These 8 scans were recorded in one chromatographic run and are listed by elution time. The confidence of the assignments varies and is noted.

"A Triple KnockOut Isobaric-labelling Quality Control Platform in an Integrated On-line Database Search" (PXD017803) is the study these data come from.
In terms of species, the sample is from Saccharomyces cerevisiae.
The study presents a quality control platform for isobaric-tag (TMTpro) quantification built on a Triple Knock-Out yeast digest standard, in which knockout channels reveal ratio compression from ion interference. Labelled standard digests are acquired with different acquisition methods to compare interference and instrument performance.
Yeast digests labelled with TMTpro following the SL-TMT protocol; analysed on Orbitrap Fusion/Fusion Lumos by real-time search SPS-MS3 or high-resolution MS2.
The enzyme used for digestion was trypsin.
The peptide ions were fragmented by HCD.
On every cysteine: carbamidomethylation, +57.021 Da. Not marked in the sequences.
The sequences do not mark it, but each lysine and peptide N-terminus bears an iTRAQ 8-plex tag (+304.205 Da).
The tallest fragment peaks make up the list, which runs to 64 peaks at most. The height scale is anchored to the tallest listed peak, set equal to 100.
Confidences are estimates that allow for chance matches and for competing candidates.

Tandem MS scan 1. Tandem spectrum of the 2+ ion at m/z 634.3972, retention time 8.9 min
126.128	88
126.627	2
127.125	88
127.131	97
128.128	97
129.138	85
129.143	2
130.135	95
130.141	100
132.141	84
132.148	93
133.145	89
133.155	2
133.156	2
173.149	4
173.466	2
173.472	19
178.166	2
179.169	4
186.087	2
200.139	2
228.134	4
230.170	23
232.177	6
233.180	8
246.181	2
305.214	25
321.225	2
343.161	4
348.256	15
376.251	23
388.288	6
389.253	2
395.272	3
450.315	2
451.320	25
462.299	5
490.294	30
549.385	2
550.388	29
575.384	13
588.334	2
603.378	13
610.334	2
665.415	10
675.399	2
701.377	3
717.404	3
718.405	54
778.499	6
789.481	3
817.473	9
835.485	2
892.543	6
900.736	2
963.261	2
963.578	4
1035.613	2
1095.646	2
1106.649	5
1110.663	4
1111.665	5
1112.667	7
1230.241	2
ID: AGADVVK (prob. 0.35); AGAVDVK (prob. 0.25)
The peaks leave doubt about the order of one residue pair.
Observed mass: 1266.780 Da
What each peak is (best match):
126.128	88	none
126.627	2	none
127.125	88	none
127.131	97	none
128.128	97	none
129.138	85	none
129.143	2	none
130.135	95	none
130.141	100	none
132.141	84	none
132.148	93	none
133.145	89	none
133.155	2	none
133.156	2	none
173.149	4	none
173.466	2	none
173.472	19	none
178.166	2	none
179.169	4	none
186.087	2	none
200.139	2	none
228.134	4	none
230.170	23	none
232.177	6	none
233.180	8	none
246.181	2	none
305.214	25	tag ion
321.225	2	none
343.161	4	none
348.256	15	a_1
376.251	23	b_1
388.288	6	none
389.253	2	none
395.272	3	none
450.315	2	none
451.320	25	y_1
462.299	5	none
490.294	30	none
549.385	2	none
550.388	29	y_2
575.384	13	none
588.334	2	none
603.378	13	none
610.334	2	none
665.415	10	none
675.399	2	none
701.377	3	none
717.404	3	none
718.405	54	b_5
778.499	6	none
789.481	3	a_6
817.473	9	b_6
835.485	2	none
892.543	6	y_6
900.736	2	none
963.261	2	none
963.578	4	none
1035.613	2	none
1095.646	2	none
1106.649	5	none
1110.663	4	none
1111.665	5	none
1112.667	7	none
1230.241	2	none

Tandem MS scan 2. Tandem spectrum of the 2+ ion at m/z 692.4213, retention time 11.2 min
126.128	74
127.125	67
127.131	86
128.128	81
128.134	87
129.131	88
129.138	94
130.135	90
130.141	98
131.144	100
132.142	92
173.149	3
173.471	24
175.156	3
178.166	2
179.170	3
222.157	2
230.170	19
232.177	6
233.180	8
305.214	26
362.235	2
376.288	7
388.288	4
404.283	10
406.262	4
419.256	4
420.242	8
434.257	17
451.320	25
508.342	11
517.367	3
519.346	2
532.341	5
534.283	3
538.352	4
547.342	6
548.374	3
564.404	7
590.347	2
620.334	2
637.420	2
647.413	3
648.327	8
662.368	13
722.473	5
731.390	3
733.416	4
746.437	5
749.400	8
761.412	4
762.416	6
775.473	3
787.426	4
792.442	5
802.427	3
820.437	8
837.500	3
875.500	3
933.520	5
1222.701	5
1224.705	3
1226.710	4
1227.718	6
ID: EIDSAIK (prob. 0.90)
Molecular formula: C47[13C]14H106N14[15N]2O19; Observed mass: 1382.828 Da
What each peak is:
126.128	74	none
127.125	67	none
127.131	86	none
128.128	81	none
128.134	87	none
129.131	88	none
129.138	94	none
130.135	90	none
130.141	98	none
131.144	100	none
132.142	92	none
173.149	3	none
173.471	24	none
175.156	3	none
178.166	2	none
179.170	3	none
222.157	2	none
230.170	19	none
232.177	6	none
233.180	8	none
305.214	26	tag ion
362.235	2	none
376.288	7	none
388.288	4	none
404.283	10	none
406.262	4	a_1
419.256	4	y_5++
420.242	8	none
434.257	17	b_1
451.320	25	y_1
508.342	11	none
517.367	3	none
519.346	2	a_2
532.341	5	none
534.283	3	none
538.352	4	none
547.342	6	b_2
548.374	3	none
564.404	7	y_2
590.347	2	none
620.334	2	none
637.420	2	none
647.413	3	none
648.327	8	none
662.368	13	b_3
722.473	5	y_4
731.390	3	b_4-H2O
733.416	4	none
746.437	5	none
749.400	8	b_4
761.412	4	none
762.416	6	none
775.473	3	none
787.426	4	none
792.442	5	a_5
802.427	3	b_5-H2O
820.437	8	b_5
837.500	3	y_5
875.500	3	none
933.520	5	b_6
1222.701	5	none
1224.705	3	none
1226.710	4	none
1227.718	6	none

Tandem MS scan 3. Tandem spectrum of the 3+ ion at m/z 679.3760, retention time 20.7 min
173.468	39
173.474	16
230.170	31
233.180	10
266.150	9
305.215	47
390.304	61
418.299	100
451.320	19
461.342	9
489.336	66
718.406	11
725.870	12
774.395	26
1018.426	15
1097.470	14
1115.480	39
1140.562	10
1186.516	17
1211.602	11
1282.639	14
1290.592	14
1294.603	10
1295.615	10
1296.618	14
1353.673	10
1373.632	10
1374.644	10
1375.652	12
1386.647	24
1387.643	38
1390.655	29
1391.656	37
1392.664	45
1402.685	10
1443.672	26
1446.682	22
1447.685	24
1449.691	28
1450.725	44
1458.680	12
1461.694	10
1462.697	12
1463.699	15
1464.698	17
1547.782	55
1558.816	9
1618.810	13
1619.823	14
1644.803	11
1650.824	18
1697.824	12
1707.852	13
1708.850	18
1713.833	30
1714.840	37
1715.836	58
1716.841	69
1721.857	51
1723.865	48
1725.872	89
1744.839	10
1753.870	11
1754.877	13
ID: none found
Observed mass: 2035.106 Da

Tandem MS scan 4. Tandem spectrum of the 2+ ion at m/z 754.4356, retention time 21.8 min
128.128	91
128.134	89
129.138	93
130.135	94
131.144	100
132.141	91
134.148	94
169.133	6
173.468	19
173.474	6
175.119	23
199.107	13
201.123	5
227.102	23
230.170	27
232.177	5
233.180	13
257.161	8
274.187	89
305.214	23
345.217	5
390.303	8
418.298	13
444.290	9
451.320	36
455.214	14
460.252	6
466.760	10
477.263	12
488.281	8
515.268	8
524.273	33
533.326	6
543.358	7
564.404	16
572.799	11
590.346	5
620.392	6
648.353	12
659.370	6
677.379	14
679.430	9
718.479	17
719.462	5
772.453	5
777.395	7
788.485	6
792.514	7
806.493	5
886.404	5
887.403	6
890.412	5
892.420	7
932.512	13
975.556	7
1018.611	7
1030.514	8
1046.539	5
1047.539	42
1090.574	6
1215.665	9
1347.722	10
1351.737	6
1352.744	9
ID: LTTVSLEADVR (prob. 0.90)
Molecular formula: C58[13C]7H114N17[15N]O22; Observed mass: 1506.857 Da
What each peak is:
128.128	91	none
128.134	89	none
129.138	93	none
130.135	94	none
131.144	100	none
132.141	91	none
134.148	94	none
169.133	6	none
173.468	19	none
173.474	6	none
175.119	23	y_1
199.107	13	none
201.123	5	none
227.102	23	none
230.170	27	none
232.177	5	none
233.180	13	none
257.161	8	y_2-NH3
274.187	89	y_2
305.214	23	tag ion
345.217	5	none
390.303	8	a_1
418.298	13	b_1
444.290	9	none
451.320	36	none
455.214	14	none
460.252	6	y_4
466.760	10	none
477.263	12	none
488.281	8	none
515.268	8	none
524.273	33	none
533.326	6	none
543.358	7	none
564.404	16	none
572.799	11	none
590.346	5	none
620.392	6	b_3
648.353	12	none
659.370	6	none
677.379	14	none
679.430	9	none
718.479	17	none
719.462	5	b_4
772.453	5	none
777.395	7	none
788.485	6	b_5-H2O
792.514	7	none
806.493	5	b_5
886.404	5	none
887.403	6	none
890.412	5	none
892.420	7	none
932.512	13	none
975.556	7	none
1018.611	7	none
1030.514	8	none
1046.539	5	none
1047.539	42	none
1090.574	6	y_10
1215.665	9	none
1347.722	10	none
1351.737	6	none
1352.744	9	none

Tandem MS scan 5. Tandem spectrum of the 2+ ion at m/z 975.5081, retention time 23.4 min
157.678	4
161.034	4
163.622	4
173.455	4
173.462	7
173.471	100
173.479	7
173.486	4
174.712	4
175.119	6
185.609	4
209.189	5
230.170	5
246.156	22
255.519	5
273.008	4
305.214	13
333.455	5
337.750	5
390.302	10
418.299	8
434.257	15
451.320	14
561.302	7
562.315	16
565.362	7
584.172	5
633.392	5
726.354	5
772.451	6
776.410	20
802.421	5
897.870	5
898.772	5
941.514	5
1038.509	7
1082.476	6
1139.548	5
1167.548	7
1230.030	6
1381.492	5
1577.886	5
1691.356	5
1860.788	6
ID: EQVDFDEFANK (prob. 0.95)
Molecular formula: C73[13C]14H132N20[15N]2O28; Observed mass: 1949.002 Da
What each peak is:
157.678	4	none
161.034	4	none
163.622	4	none
173.455	4	none
173.462	7	none
173.471	100	none
173.479	7	none
173.486	4	none
174.712	4	none
175.119	6	none
185.609	4	none
209.189	5	none
230.170	5	none
246.156	22	none
255.519	5	none
273.008	4	none
305.214	13	tag ion
333.455	5	none
337.750	5	none
390.302	10	none
418.299	8	none
434.257	15	b_1
451.320	14	y_1
561.302	7	none
562.315	16	b_2
565.362	7	y_2
584.172	5	none
633.392	5	a_3
726.354	5	none
772.451	6	none
776.410	20	b_4
802.421	5	none
897.870	5	none
898.772	5	none
941.514	5	none
1038.509	7	b_6
1082.476	6	none
1139.548	5	a_7
1167.548	7	b_7
1230.030	6	none
1381.492	5	none
1577.886	5	none
1691.356	5	none
1860.788	6	none

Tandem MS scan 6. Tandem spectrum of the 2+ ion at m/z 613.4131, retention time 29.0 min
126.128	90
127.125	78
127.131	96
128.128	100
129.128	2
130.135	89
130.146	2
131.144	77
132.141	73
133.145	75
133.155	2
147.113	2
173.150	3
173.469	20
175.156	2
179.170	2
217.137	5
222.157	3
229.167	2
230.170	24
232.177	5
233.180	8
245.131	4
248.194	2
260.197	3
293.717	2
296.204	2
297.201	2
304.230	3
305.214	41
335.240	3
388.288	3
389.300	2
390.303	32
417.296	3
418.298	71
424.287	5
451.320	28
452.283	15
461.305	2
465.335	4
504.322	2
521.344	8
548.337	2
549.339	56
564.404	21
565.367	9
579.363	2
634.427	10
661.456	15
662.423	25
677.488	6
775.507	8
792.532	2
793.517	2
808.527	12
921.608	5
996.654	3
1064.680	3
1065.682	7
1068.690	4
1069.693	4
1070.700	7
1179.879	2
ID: unassigned
Observed mass: 1224.812 Da

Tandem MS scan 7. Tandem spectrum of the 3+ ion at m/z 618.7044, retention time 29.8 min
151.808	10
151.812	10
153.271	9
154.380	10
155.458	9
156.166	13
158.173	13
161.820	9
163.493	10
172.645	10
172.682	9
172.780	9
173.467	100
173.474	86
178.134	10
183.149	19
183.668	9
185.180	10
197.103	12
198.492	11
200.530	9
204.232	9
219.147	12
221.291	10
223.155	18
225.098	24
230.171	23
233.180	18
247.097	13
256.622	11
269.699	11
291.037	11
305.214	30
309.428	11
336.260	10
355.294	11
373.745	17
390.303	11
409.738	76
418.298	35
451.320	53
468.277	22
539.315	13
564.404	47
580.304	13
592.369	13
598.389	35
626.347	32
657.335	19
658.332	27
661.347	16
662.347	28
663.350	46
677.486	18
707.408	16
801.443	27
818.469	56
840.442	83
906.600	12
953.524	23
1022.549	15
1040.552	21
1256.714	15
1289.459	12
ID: YASVDISHILK (prob. 0.99)
Molecular formula: C71[13C]14H140N20[15N]2O23; Observed mass: 1853.091 Da
What each peak is:
151.808	10	none
151.812	10	none
153.271	9	none
154.380	10	none
155.458	9	none
156.166	13	none
158.173	13	none
161.820	9	none
163.493	10	none
172.645	10	none
172.682	9	none
172.780	9	none
173.467	100	none
173.474	86	none
178.134	10	none
183.149	19	none
183.668	9	none
185.180	10	none
197.103	12	none
198.492	11	none
200.530	9	none
204.232	9	none
219.147	12	none
221.291	10	none
223.155	18	none
225.098	24	none
230.171	23	none
233.180	18	none
247.097	13	none
256.622	11	none
269.699	11	none
291.037	11	none
305.214	30	tag ion
309.428	11	none
336.260	10	none
355.294	11	none
373.745	17	none
390.303	11	none
409.738	76	none
418.298	35	none
451.320	53	y_1
468.277	22	b_1
539.315	13	b_2
564.404	47	y_2
580.304	13	b_8-H2O++
592.369	13	none
598.389	35	none
626.347	32	b_3
657.335	19	none
658.332	27	none
661.347	16	none
662.347	28	none
663.350	46	none
677.486	18	y_3
707.408	16	b_4-H2O
801.443	27	none
818.469	56	none
840.442	83	b_5
906.600	12	none
953.524	23	b_6
1022.549	15	b_7-H2O
1040.552	21	b_7
1256.714	15	none
1289.459	12	none

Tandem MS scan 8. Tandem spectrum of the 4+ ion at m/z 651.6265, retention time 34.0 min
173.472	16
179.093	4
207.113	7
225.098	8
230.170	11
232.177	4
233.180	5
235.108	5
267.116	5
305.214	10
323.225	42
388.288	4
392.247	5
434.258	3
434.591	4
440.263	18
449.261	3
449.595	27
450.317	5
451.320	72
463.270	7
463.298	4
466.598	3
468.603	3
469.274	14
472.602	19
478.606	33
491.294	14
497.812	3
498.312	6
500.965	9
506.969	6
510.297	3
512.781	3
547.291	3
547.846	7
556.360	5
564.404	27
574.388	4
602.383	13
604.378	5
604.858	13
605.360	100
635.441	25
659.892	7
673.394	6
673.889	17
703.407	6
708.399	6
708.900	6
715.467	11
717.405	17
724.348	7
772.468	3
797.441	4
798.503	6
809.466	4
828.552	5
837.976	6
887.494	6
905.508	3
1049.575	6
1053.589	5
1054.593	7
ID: unassigned
Observed mass: 2602.477 Da